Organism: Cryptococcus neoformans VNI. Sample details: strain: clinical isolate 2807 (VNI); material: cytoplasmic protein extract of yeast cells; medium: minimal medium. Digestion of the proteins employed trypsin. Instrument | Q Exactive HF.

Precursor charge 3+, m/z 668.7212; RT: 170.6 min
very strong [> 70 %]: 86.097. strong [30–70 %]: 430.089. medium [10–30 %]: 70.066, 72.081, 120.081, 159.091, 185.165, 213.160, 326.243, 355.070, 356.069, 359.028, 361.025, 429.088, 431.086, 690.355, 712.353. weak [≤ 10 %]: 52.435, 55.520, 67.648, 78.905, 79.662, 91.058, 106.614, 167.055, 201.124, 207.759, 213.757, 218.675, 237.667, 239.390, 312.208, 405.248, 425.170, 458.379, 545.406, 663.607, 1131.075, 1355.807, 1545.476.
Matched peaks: 690.355 = y5 | 213.160 = b2 | 326.243 = b3 | 185.165 = a2 | 201.124 = int. IS | 405.248 = int. PPPI | 70.066 = P immonium | 72.081 = V immonium | 86.097 = L/I immonium | 159.091 = W immonium
Candidate: IVLISPPPIIEAAWIESR (60%)